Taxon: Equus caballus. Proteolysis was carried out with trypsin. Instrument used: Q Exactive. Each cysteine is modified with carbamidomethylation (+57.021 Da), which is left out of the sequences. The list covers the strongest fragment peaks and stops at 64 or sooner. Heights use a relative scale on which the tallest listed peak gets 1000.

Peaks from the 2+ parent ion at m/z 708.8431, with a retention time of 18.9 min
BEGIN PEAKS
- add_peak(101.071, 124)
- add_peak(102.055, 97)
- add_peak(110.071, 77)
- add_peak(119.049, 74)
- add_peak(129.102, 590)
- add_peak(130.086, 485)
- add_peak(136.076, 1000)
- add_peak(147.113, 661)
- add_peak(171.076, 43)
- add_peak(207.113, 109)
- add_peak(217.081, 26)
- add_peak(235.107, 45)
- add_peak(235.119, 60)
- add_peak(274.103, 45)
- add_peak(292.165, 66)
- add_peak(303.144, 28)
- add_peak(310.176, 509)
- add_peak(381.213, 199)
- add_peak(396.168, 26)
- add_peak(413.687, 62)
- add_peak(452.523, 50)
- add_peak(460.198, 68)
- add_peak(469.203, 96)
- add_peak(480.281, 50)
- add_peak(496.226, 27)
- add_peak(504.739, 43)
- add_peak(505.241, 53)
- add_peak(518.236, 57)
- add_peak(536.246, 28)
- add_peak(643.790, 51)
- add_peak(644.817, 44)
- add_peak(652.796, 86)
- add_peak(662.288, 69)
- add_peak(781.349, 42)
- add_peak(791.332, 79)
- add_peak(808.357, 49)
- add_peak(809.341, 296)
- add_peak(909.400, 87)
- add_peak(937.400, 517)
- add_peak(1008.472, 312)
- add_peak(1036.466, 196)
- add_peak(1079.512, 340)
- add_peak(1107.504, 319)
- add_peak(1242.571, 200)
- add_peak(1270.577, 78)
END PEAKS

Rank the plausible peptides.
ESYRSGEQVAYK
Confidence: 0.99
Other possibilities: none in contention

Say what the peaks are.
- 147.113: y1 +K
- 310.176: y2 +Y
- 381.213: y3 +A
- 480.281: y4 +V
- 217.081: b2 +ES
- 536.246: b4 +YR
- 809.341: b7 +SGE
- 937.400: b8 +Q
- 469.203: b8^2+
- 1036.466: b9 +V
- 1107.504: b10 +A
- 1270.577: b11 +Y
- 129.102: y1-H2O
- 130.086: y1-NH3
- 292.165: y2-H2O
- 518.236: b4-H2O
- 662.288: b6-H2O
- 791.332: b7-H2O
- 396.168: b7-H2O^2+
- 460.198: b8-H2O^2+
- 102.055: a1
- 781.349: a7
- 909.400: a8
- 1008.472: a9
- 1079.512: a10
- 1242.571: a11
- 207.113: internal AY-CO
- 235.107: internal AY
- 274.103: internal SGE
- 101.071: immonium Q
- 136.076: immonium Y

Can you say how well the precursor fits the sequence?
The calculated m/z comes out at 708.8413, for an error of +2.5 ppm.